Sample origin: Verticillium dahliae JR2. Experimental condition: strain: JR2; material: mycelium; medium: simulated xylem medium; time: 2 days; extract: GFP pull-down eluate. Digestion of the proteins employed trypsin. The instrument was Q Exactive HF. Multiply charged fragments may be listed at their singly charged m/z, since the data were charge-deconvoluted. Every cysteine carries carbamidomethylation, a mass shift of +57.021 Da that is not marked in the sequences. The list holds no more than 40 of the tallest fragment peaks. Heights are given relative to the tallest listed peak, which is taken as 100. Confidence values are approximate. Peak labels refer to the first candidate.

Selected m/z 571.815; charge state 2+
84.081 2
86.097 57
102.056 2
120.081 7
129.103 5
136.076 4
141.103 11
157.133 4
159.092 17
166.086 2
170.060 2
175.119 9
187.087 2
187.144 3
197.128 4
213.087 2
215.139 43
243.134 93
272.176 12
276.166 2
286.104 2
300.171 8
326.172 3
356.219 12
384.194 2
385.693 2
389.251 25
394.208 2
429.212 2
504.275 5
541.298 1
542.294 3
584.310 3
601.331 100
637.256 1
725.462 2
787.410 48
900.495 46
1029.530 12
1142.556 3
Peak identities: 175.119 is y1+ | 276.166 is y2+ | 389.251 is y3+ | 504.275 is y4+ | 601.331 is y5+ | 787.410 is y6+ | 394.208 is y6++ | 900.495 is y7+ | 1029.530 is y8+ | 243.134 is b2+ | 356.219 is b3+ | 542.294 is b4+ | 584.310 is y5-NH3+ | 385.693 is y6-NH3++ | 215.139 is a2+ | 213.087 is PD internal | 272.176 is IW-CO internal | 300.171 is IW internal | 326.172 is PDL internal | 429.212 is EIW internal | 86.097 is imm. L/I | 102.056 is imm. E | 159.092 is imm. W
Top hit: IEIWPDLTR
P(correct): 99%
Other contenders: none in contention
Mods: none
Chemical formula: C53H83N13O15
Backbone bonds with an ion: 8 of 8
Organism: Verticillium dahliae
Observed mass: 1141.615 Da
Termini: one end was not made by the enzyme